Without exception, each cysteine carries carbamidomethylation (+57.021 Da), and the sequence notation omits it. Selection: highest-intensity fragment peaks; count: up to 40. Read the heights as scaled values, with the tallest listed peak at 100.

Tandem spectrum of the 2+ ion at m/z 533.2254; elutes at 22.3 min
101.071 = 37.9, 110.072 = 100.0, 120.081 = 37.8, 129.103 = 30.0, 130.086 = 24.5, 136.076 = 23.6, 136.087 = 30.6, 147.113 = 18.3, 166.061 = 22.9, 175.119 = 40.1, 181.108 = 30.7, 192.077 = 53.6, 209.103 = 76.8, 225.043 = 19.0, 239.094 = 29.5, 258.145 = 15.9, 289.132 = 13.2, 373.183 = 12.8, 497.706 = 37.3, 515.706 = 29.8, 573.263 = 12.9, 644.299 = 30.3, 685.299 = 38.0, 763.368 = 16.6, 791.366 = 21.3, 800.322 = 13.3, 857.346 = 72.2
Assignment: AHGDSEYMR, probability 0.99
Modifications: none; Elemental formula: C43H64N14O16S; Calculated mass: 1064.4345 Da; Precursor error: +1.6 ppm; Cleavages seen: 5 of 8; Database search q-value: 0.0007; Protein: Complement C5 (C5, A0A9L0RMF3); Position in protein: 1393-1401; Neutral mass: 1064.436 Da; Order taken from the database: S5-M8
Matched peaks:
y1 175.119
y5 685.299
y6 800.322
y7 857.346
y8^2 497.706
b2 209.103
y2-NH3 289.132
a2 181.108
immonium H 110.072
immonium Y 136.076
Probably mixed in: RTDEAAFQK/2 at m/z 533.27, with y1 147.113, b3 373.183, b5 573.263, b6 644.299, b7 791.366

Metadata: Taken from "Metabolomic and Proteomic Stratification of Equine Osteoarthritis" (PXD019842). Sample source (organism): Equus caballus. The sample: material: synovial fluid; extract: ProteoMiner depleted. Protein cleavage by trypsin. Which instrument? Q Exactive.